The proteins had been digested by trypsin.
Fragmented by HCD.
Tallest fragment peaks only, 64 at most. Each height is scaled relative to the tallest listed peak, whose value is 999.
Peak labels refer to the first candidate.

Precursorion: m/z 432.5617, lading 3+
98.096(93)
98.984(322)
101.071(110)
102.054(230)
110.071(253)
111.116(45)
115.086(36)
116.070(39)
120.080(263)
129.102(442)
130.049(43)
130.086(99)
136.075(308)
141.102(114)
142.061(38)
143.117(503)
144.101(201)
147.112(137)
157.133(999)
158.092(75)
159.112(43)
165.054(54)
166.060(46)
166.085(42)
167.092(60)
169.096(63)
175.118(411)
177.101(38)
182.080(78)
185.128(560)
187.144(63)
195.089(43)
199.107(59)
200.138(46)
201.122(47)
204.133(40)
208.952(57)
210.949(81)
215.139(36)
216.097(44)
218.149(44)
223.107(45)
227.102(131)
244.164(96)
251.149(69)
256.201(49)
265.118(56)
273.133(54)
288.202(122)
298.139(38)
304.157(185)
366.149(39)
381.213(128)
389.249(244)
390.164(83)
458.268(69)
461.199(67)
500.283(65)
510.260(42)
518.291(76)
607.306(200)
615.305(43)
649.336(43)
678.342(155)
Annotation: y1 +R (175.118), y2 +L (288.202), y3 +T (389.249), y4 +E (518.291), b6 (649.336), y1-NH3 (158.092), y4-H2O (500.283), a1 (143.117), a2 (256.201), internal-HGGN (366.149), imm(E) (102.054), imm(H) (110.071)
Plausible peptides: {"[+57.0215]-LIHGGNEETLR": "40%", "LIH[+57.0215]GGNEETLR": "20%"}